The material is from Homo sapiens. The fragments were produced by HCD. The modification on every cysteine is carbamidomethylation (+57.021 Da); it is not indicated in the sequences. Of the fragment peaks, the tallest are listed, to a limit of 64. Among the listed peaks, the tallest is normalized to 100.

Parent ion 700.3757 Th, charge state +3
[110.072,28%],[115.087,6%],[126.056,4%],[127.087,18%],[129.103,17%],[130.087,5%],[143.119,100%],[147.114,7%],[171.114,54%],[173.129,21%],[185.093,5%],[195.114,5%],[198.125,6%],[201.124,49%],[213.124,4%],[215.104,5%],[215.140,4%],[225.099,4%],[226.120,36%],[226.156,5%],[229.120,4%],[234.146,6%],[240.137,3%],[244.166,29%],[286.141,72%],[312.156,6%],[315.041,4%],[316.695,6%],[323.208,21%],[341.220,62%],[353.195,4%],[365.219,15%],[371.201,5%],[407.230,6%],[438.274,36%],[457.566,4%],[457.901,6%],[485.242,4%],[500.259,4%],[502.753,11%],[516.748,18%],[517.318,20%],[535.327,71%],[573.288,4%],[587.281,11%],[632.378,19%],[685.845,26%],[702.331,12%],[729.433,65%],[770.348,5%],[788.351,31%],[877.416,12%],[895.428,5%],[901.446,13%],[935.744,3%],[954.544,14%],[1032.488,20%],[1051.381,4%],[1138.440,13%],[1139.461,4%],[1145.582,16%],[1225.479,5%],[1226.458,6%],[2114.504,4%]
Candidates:
  VASDANHSLHLPQPPPPPPK	99%
Modifications: none | Theoretical neutral mass: 2098.0960 Da | Bond coverage: 11 of 19 | Protein match: Zinc finger and BTB domain-containing protein 39 (ZBTB39, O15060) | Position in protein: 189-208 | Taxon: Homo sapiens | Measured neutral mass: 2098.105 Da
Marked peaks:
  147.114 y1+
  244.166 y2+
  341.220 y3+
  438.274 y4+
  535.327 y5+
  632.378 y6+
  316.695 y6++
  729.433 y7+
  365.219 y7++
  954.544 y9+
  171.114 b2+
  895.428 b9+
  1032.488 b10+
  516.748 b10++
  1145.582 b11+
  573.288 b11++
  685.845 b13++
  129.103 y1-H2O+
  130.087 y1-NH3+
  226.156 y2-H2O+
  323.208 y3-H2O+
  240.137 b3-H2O+
  877.416 b9-H2O+
  143.119 a2+
  173.129 SL-CO internal
  195.114 PP internal
  198.125 PQ-CO internal
  201.124 SL internal
  225.099 HS internal
  226.120 PQ internal
  110.072 imm H